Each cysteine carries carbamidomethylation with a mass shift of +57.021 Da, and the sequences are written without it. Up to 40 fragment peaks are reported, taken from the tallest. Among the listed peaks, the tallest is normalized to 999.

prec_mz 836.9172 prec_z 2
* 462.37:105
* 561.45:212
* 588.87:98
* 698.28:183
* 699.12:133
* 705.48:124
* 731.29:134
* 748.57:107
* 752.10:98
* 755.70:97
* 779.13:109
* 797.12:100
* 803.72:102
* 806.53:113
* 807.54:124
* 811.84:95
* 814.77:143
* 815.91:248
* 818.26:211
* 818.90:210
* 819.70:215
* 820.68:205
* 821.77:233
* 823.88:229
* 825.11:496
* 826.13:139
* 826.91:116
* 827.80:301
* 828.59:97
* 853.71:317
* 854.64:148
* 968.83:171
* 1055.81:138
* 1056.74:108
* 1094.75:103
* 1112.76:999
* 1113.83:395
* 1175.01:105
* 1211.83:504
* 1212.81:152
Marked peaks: {"462.37": "b4 or y4", "561.45": "b5", "705.48": "b7", "752.10": "y13 2+", "803.72": "b8-NH3", "827.80": "parent-H2O 2+", "853.71": "y7", "854.64": "y7 isotope", "968.83": "y8", "1055.81": "y9", "1056.74": "y9 isotope", "1094.75": "y10-H2O", "1112.76": "y10", "1113.83": "y10 isotope", "1211.83": "y11", "1212.81": "y11 isotope"}
Sequence: LGYQVGSDPFFDTVK (99%)
Mods: none | Formula: C78H113N17O24 | Theoretical neutral mass: 1671.8144 Da | Explained intensity: 50% | Bonds covered: 6 of 14

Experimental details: Material from Selaginella moellendorffii was analysed. Recorded for this sample: run type: fraction series; material: green tissue; extract: native protein extract, size exclusion chromatography; fraction: SEC fraction 30. Digestion: trypsin. The measurements were made on Orbitrap Fusion Lumos. Fragment masses are of low resolution, good to about 0.5 m/z.